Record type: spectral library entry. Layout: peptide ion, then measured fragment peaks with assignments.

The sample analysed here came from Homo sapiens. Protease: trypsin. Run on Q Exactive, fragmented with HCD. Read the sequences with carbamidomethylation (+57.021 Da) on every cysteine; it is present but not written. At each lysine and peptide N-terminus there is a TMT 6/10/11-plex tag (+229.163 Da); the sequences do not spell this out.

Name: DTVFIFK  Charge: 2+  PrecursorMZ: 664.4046
[230.17,1.000] <cleaved tag>,
[376.28,0.850] <y1>,
[692.38,0.644] <b4>,
[446.24,0.547] <b2>,
[545.31,0.495] <b3>,
[365.24,0.482],
[345.20,0.465] <b1>,
[523.34,0.449] <y2>,
[783.49,0.343] <y4>,
[120.08,0.334] <imm F>,
[1170.67,0.296],
[805.47,0.294] <b5>,
[1172.68,0.273],
[636.43,0.257] <y3>,
[226.12,0.234],
[418.25,0.214] <a2>,
[785.36,0.194],
[136.08,0.175],
[248.18,0.171],
[983.61,0.151] <y6>,
[517.32,0.147] <a3>,
[273.21,0.138],
[540.30,0.129],
[1169.68,0.080],
[882.57,0.079] <y5>,
[675.43,0.076],
[201.12,0.076] <internal TV>,
[219.13,0.075],
[952.54,0.068] <b6>,
[155.08,0.068],
[175.12,0.067],
[228.06,0.064],
[777.47,0.062] <a5>,
[868.51,0.056],
[672.39,0.054],
[501.29,0.054],
[538.32,0.053],
[642.40,0.049],
[685.48,0.047],
[343.25,0.045]
Confidence in the match: confident, 99%

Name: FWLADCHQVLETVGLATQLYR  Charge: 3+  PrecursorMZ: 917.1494
[862.47,1.000] <b5>,
[644.31,0.888] <b8^2+>,
[588.80,0.759],
[1022.50,0.613] <b6>,
[1363.76,0.511] <y12>,
[921.52,0.454] <y8>,
[1250.68,0.378] <y11>,
[566.28,0.369],
[1121.63,0.355] <y10>,
[676.40,0.350] <b3>,
[377.24,0.309] <b1>,
[563.32,0.293] <b2>,
[230.17,0.292] <cleaved tag>,
[1462.83,0.288] <y13>,
[747.44,0.263] <b4>,
[580.28,0.257] <b7^2+>,
[994.50,0.253] <a6>,
[693.85,0.244] <b9^2+>,
[1020.59,0.203] <y9>,
[298.10,0.201] <internal CH>,
[175.12,0.182] <y1>,
[630.31,0.178],
[931.49,0.169],
[266.12,0.151] <internal HQ>,
[426.16,0.143] <internal CHQ>,
[864.49,0.134],
[751.41,0.132] <y6>,
[1159.56,0.129] <b7>,
[534.78,0.114],
[349.24,0.097] <a1>,
[133.04,0.091] <imm C(cam)>,
[155.09,0.082],
[680.37,0.082] <y5>,
[1573.86,0.082] <y14-17>,
[679.85,0.081],
[671.33,0.076],
[1590.88,0.074] <y14>,
[879.49,0.073],
[270.10,0.067] <internal CH-28>,
[321.16,0.065] <y2-17>
Confidence in the match: confident, 99%

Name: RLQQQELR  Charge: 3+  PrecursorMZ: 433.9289
[230.17,1.000] <cleaved tag>,
[175.12,0.633] <y1>,
[248.18,0.570],
[412.25,0.468],
[288.20,0.372] <y2>,
[376.28,0.324],
[492.79,0.305],
[317.20,0.276],
[411.92,0.272],
[369.24,0.271],
[506.79,0.256] <b6^2+>,
[488.25,0.243],
[158.09,0.216] <y1-17>,
[442.27,0.201] <b5^2+>,
[572.83,0.198],
[367.23,0.182],
[120.08,0.165],
[497.30,0.149],
[482.33,0.149] <b2-17>,
[540.32,0.146],
[428.27,0.143],
[539.82,0.140],
[538.82,0.138],
[545.30,0.133] <y4>,
[347.97,0.129],
[370.23,0.129],
[490.32,0.127],
[193.64,0.125] <b1^2+>,
[301.21,0.125],
[567.23,0.119],
[359.21,0.117],
[386.75,0.117],
[206.66,0.116],
[499.35,0.114] <b2>,
[528.28,0.106] <y4-17>,
[439.25,0.102],
[417.25,0.100] <y3>,
[460.26,0.099],
[416.26,0.098],
[136.08,0.096]
Confidence in the match: confident, 99%

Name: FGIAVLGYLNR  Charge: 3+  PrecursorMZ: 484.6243
[618.38,1.000] <b4>,
[547.34,0.626] <b3>,
[622.33,0.625] <y5>,
[136.08,0.334] <imm Y>,
[230.17,0.309] <cleaved tag>,
[434.26,0.295] <b2>,
[717.45,0.231] <b5>,
[735.42,0.231] <y6>,
[167.08,0.186],
[376.28,0.172],
[519.35,0.158] <a3>,
[175.12,0.125] <y1>,
[272.13,0.123] <y2-17>,
[565.31,0.118] <y4>,
[402.24,0.107] <y3>,
[523.34,0.101],
[590.38,0.086] <a4>,
[193.10,0.068] <internal GY-28>,
[334.18,0.060] <internal LGY>,
[153.07,0.042],
[689.45,0.038] <a5>,
[221.09,0.038] <internal GY>,
[304.13,0.038],
[248.18,0.037],
[385.22,0.037] <y3-17>,
[289.16,0.036] <y2>,
[157.07,0.036],
[377.24,0.036] <b1>,
[249.16,0.031],
[617.38,0.031],
[368.19,0.029],
[605.30,0.029] <y5-17>,
[636.43,0.027],
[735.47,0.026],
[255.11,0.025],
[139.09,0.024],
[1314.93,0.023],
[1037.40,0.023],
[349.24,0.022] <a1>,
[456.19,0.020]
Confidence in the match: confident, 99%

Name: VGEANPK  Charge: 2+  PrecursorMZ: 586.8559
[230.17,1.000] <cleaved tag>,
[473.33,0.938] <y2>,
[700.38,0.634] <b5>,
[1015.58,0.469],
[844.47,0.374] <y6>,
[515.30,0.360] <b3>,
[1018.59,0.306],
[301.24,0.274] <a1>,
[329.24,0.254] <b1>,
[376.28,0.187] <y1>,
[658.41,0.187] <y4>,
[487.31,0.148] <a3>,
[998.56,0.090],
[578.34,0.085] <parent-17^2+>,
[672.39,0.080] <a5>,
[1000.56,0.073],
[943.54,0.068],
[603.36,0.064],
[1014.58,0.062],
[561.81,0.060],
[1005.28,0.060],
[386.26,0.059] <b2>,
[815.45,0.058],
[188.16,0.055],
[173.15,0.053],
[937.59,0.050],
[598.34,0.047],
[817.93,0.046],
[350.18,0.045],
[351.32,0.042],
[379.92,0.040],
[330.64,0.038],
[297.12,0.036],
[301.78,0.036],
[284.30,0.035],
[207.61,0.034],
[236.13,0.034],
[263.12,0.034],
[162.96,0.034],
[197.78,0.031]
Confidence in the match: fairly confident, 95%